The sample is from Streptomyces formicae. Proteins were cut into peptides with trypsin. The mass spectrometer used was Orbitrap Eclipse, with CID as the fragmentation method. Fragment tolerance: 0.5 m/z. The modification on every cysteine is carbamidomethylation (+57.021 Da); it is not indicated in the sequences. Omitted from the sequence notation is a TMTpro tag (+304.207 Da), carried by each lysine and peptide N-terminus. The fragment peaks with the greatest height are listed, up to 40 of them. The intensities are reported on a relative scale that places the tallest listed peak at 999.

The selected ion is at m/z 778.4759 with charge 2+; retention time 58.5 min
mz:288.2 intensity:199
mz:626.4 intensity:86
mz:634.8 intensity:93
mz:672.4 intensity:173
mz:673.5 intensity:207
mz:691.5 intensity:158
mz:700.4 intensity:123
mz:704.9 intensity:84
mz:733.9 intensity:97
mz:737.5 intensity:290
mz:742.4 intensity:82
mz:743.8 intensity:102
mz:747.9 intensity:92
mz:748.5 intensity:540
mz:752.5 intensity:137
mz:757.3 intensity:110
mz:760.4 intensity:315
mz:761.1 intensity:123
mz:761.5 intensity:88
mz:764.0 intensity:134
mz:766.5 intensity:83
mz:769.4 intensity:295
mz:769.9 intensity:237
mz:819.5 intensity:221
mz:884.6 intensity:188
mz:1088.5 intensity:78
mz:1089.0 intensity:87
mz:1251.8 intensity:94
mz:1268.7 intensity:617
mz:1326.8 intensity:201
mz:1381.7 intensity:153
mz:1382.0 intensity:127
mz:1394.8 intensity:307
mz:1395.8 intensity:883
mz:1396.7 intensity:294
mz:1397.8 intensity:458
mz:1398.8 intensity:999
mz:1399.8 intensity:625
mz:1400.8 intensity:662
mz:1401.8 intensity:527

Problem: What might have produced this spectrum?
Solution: KFPASELR
Estimated probability: 0.99
Could also be: none

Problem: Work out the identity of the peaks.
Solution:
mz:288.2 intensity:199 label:y2
mz:626.4 intensity:86 label:unassigned
mz:634.8 intensity:93 label:unassigned
mz:672.4 intensity:173 label:y6
mz:673.5 intensity:207 label:unassigned
mz:691.5 intensity:158 label:b7++
mz:700.4 intensity:123 label:unassigned
mz:704.9 intensity:84 label:unassigned
mz:733.9 intensity:97 label:unassigned
mz:737.5 intensity:290 label:b1
mz:742.4 intensity:82 label:unassigned
mz:743.8 intensity:102 label:unassigned
mz:747.9 intensity:92 label:unassigned
mz:748.5 intensity:540 label:unassigned
mz:752.5 intensity:137 label:unassigned
mz:757.3 intensity:110 label:unassigned
mz:760.4 intensity:315 label:unassigned
mz:761.1 intensity:123 label:unassigned
mz:761.5 intensity:88 label:unassigned
mz:764.0 intensity:134 label:unassigned
mz:766.5 intensity:83 label:unassigned
mz:769.4 intensity:295 label:precursor-H2O++
mz:769.9 intensity:237 label:unassigned
mz:819.5 intensity:221 label:y7
mz:884.6 intensity:188 label:b2
mz:1088.5 intensity:78 label:unassigned
mz:1089.0 intensity:87 label:unassigned
mz:1251.8 intensity:94 label:b6-NH3
mz:1268.7 intensity:617 label:b6
mz:1326.8 intensity:201 label:unassigned
mz:1381.7 intensity:153 label:unassigned
mz:1382.0 intensity:127 label:unassigned
mz:1394.8 intensity:307 label:unassigned
mz:1395.8 intensity:883 label:unassigned
mz:1396.7 intensity:294 label:unassigned
mz:1397.8 intensity:458 label:unassigned
mz:1398.8 intensity:999 label:unassigned
mz:1399.8 intensity:625 label:unassigned
mz:1400.8 intensity:662 label:unassigned
mz:1401.8 intensity:527 label:unassigned

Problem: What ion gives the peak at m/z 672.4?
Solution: Peak at m/z 672.4, assigned y6: the last 6 residues (PASELR), charge 1+.

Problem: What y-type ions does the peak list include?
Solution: y2, y6 and y7.